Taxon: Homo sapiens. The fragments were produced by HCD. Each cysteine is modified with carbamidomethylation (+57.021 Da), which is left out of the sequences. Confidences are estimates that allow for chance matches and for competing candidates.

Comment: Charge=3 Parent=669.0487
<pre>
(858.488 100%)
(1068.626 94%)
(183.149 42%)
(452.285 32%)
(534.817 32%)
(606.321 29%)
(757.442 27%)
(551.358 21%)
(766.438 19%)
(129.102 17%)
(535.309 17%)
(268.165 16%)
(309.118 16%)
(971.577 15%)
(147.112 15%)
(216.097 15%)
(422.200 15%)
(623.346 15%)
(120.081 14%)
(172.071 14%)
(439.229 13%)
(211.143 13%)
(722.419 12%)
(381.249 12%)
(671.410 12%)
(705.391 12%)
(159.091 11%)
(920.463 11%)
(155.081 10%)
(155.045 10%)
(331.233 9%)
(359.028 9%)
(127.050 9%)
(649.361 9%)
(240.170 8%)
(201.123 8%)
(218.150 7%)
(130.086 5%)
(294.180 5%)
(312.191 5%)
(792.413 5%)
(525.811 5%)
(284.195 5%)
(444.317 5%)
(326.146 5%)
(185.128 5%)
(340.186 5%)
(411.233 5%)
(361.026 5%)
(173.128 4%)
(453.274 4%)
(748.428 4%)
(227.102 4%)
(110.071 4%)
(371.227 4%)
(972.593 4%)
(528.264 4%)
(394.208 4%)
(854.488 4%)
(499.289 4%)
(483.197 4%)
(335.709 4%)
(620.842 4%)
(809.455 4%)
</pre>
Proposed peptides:
#1 GNPGILAVSQPITSPEILAK: secure
Molecular formula: C90H153N23O28
Calculated monoisotopic mass: 2004.1255 Da
Explained intensity: 78%
From protein: Fermitin family homolog 2 (FERMT2, Q96AC1)
Taxon: Homo sapiens
Precursor neutral mass: 2004.124 Da
Order not fixed by the main ion series: G1-N2, P3-G4, L6-A7, P15-E16
Peak identities:
| m/z | ion |
|---|---|
| 858.488 | y8 |
| 1068.626 | y10 |
| 183.149 | PI-CO internal |
| 452.285 | PGILA internal |
| 534.817 | y10++ |
| 606.321 | b7-NH3 |
| 757.442 | y7 |
| 129.102 | y1-H2O |
| 268.165 | PGI internal |
| 309.118 | b4-NH3 |
| 971.577 | y9 |
| 147.112 | y1 |
| 216.097 | SQ internal |
| 422.200 | b5-NH3 |
| 623.346 | b7 |
| 172.071 | b2 |
| 439.229 | b5 |
| 211.143 | PI internal |
| 722.419 | b8 |
| 381.249 | PGIL internal |
| 705.391 | b8-NH3 |
| 155.081 | PG internal |
| 155.045 | b2-NH3 |
| 331.233 | y3 |
| 201.123 | y2-NH3 |
| 218.150 | y2 |
| 130.086 | y1-NH3 |
| 294.180 | PIT-H2O internal |
| 312.191 | PIT internal |
| 525.811 | y10-H2O++ |
| 284.195 | GIL internal |
| 444.317 | y4 |
| 326.146 | b4 |
| 185.128 | LA internal |
| 340.186 | PEI internal |
| 411.233 | a5 |
| 227.102 | PE internal |
| 371.227 | LAVS internal |
| 335.709 | y6++ |
| 809.455 | b9 |